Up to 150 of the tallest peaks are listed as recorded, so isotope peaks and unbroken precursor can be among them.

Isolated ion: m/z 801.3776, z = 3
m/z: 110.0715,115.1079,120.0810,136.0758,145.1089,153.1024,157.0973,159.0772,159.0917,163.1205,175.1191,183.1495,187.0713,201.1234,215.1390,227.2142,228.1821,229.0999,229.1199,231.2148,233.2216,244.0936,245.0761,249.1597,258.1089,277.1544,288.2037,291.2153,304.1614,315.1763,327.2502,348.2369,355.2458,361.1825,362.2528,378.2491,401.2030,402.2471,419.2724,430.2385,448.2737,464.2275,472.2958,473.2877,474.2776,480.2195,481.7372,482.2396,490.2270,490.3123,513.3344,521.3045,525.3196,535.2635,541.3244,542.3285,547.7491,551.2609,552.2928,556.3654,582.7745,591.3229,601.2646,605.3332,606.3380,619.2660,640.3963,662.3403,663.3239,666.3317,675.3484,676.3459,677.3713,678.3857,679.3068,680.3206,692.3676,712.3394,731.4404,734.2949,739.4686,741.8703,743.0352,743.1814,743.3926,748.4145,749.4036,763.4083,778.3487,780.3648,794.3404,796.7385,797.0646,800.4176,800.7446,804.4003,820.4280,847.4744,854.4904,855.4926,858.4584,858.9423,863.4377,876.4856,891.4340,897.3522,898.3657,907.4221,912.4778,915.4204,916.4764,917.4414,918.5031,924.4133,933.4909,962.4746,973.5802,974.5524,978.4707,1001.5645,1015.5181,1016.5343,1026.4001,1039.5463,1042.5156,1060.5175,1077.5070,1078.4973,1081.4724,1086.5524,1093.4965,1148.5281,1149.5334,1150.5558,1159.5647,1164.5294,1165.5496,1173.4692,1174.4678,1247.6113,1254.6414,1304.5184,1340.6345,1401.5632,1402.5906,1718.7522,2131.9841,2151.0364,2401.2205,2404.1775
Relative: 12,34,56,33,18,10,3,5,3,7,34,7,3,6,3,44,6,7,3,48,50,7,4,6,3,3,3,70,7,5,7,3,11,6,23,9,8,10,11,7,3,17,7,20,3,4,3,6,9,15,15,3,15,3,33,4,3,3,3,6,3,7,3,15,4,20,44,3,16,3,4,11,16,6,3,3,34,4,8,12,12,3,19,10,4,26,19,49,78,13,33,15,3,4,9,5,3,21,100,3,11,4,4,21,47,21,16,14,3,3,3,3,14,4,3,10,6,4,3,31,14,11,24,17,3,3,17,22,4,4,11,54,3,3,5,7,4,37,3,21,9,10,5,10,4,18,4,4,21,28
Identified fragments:
- y1 +R, 175.1191
- y3 +AD, 361.1825
- y4 +E, 490.2270
- y5 +E, 619.2660
- y6 +D, 734.2949
- y7 +Y, 897.3522
- y8 +E, 1026.4001
- y9 +F, 1173.4692
- y10 +M, 1304.5184
- y11 +P, 1401.5632
- b2 +[iTRAQ4plex]-PL, 355.2458
- b3 +W, 541.3244
- b4 +V, 640.3963
- b5 +V, 739.4686
- b6 +D, 854.4904
- b7 +F, 1001.5645
- y5-H2O, 601.2646
- a2, 327.2502
- a3, 513.3344
- immonium F, 120.0810
- immonium Y, 136.0758
- immonium W, 159.0917
- intact tag, 145.1089
- reporter, 115.1079
- b3 M+1, 542.3285
- b6 M+1, 855.4926
- y9 M+1, 1174.4678
Putative peptide: [iTRAQ4plex]-PLWVVDFPMFEYDEEADR, 99%
Modifications: an iTRAQ 4-plex tag on the N-terminus
Precursor error: +2.1 ppm
Explained intensity: 29%
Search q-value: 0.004
From protein: Aspartate--tRNA(Asp/Asn) ligase (aspS, B4RPA1)
Location: 435-452
Protein's organism: Neisseria gonorrhoeae
Observed mass: 2401.111 Da

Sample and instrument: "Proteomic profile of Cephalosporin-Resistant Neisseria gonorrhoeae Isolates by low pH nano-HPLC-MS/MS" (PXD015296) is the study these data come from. Sample: Neisseria gonorrhoeae. Cells grown 20 h on GC agar, lysed in urea/SDS with sonication, reduced, alkylated, acetone-precipitated, trypsin-digested, iTRAQ 4plex labelled and pooled; high-pH RP fractionation into 12 fractions; nano-LC C18 on Q Exactive. Sample details: material: cells; medium: GC agar; time: 20 h growth; extract: whole-cell lysate, tryptic peptides; itraq channels: reference strain ATCC 49226 (114) and three cephalosporin-resistant clinical isolates (115, 116, 117). Proteolysis was carried out with trypsin. The experiment used Q Exactive as its mass spectrometer.